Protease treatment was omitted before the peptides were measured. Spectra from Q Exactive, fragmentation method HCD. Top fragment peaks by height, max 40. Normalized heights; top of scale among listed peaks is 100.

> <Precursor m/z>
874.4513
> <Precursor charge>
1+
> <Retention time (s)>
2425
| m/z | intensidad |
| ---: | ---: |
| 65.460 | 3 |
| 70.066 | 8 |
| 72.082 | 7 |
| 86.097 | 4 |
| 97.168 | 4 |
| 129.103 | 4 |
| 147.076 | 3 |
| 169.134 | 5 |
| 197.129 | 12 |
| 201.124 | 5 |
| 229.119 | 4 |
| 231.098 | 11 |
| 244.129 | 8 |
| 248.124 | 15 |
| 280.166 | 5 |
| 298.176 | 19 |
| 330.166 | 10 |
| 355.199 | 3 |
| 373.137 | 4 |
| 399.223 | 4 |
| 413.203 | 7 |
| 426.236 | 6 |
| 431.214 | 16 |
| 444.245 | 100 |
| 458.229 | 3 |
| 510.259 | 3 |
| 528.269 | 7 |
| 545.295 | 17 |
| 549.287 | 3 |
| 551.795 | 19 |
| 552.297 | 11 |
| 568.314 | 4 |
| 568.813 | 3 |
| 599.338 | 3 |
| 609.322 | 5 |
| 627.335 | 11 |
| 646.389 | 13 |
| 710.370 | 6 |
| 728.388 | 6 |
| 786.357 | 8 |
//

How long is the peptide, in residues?
Residue count: 9.

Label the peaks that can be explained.
- 147.076: y_2 +GA
- 248.124: y_3 +T
- 444.245: y_5 +PV
- 545.295: y_6 +T
- 231.098: b_2 +TE
- 330.166: b_3 +V
- 431.214: b_4 +T
- 528.269: b_5 +P
- 627.335: b_6 +V
- 728.388: b_7 +T
- 426.236: y_5-H2O
- 413.203: b_4-H2O
- 510.259: b_5-H2O
- 609.322: b_6-H2O
- 710.370: b_7-H2O
- 599.338: a_6
- 169.134: PV-CO internal
- 197.129: PV internal
- 201.124: VT internal
- 229.119: EV internal
- 280.166: VTP-H2O internal
- 298.176: VTP internal
- 355.199: PVTG internal
- 399.223: TPVT internal
- 70.066: immonium P
- 72.082: immonium V

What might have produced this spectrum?
#1 TEVTPVTGA (99%)